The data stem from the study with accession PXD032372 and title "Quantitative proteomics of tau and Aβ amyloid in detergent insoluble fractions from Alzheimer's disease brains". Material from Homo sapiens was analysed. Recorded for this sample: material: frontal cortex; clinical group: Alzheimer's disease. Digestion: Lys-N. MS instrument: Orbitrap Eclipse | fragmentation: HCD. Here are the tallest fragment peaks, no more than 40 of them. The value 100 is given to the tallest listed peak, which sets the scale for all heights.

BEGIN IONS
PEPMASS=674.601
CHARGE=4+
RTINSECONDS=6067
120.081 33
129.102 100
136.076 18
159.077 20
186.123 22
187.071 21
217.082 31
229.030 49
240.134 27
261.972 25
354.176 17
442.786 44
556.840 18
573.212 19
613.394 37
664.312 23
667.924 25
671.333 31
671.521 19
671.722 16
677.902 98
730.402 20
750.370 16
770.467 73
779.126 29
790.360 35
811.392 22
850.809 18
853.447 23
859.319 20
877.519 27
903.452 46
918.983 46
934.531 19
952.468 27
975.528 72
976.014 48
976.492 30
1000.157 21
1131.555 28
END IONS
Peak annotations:
790.360 b6
903.452 b7 +I
1131.555 b9 +LD
918.983 b15 2+
975.528 b16 2+ +I
730.402 b19 3+ +PAA
217.082 y2-H2O
853.447 b14-H2O 2+
240.134 int PAA
354.176 int PAAN
Assignment: KLIC(+57.02)C(+57.02)DILDVLDKHLIPAANTGES (90%)
Matched intensity: 26%; Backbone bonds with an ion: 6 of 23; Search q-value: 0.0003; Measured neutral mass: 2694.375 Da; Order not shown by the fragments: K1-D6, L8-D9, V10-L15, P17-A19, N20-S24